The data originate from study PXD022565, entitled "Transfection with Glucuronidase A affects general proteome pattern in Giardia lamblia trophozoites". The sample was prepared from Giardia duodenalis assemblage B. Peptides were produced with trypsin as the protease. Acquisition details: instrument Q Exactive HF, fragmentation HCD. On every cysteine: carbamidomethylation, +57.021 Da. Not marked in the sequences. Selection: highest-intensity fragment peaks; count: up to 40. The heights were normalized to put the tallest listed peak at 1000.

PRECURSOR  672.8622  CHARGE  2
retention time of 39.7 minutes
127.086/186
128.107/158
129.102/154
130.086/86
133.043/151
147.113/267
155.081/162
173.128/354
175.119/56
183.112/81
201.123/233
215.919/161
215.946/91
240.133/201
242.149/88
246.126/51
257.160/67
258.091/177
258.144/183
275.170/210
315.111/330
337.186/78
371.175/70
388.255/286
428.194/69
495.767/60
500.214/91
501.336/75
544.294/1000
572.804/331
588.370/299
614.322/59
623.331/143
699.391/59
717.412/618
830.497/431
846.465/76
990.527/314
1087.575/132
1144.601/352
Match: VTGPCIESILQK, 99%
PTMs: only the fixed ones; Chemical formula: C58H101N15O19S; Theoretical neutral mass: 1343.7119 Da; Share of listed intensity explained: 92%; Bonds covered: 11 of 11; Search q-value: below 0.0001; Protein match: Wos2/ putative p23-like domain protein (QR46_4209, A0A132NP66); Residues: 83-94; Taxon: Giardia duodenalis; Precursor neutral mass: 1343.710 Da; Order not shown by the fragments: none
Fragment ions:
* 544.294 = y9 2+
* 717.412 = y6
* 830.497 = y7
* 173.128 = a2
* 1144.601 = y10
* 572.804 = y10 2+
* 315.111 = internal-GPC
* 990.527 = y8
* 588.370 = y5
* 388.255 = y3
* 147.113 = y1
* 201.123 = b2
* 275.170 = y2
* 240.133 = b3-H2O
* 127.086 = internal-GP-CO
* 258.144 = b3
* 258.091 = internal-PC
* 155.081 = internal-GP
* 129.102 = y1-H2O
* 133.043 = immonium C(cam)
* 623.331 = y11 2+
* 1087.575 = y9
* 500.214 = internal-PCIE
* 242.149 = internal-LQ
* 130.086 = y1-NH3
* 183.112 = b2-H2O
* 337.186 = b4-H2O
* 501.336 = y4
* 371.175 = internal-PCI
* 428.194 = internal-GPCI
* 257.160 = y2-H2O
* 495.767 = y8 2+
* 614.322 = y11-H2O 2+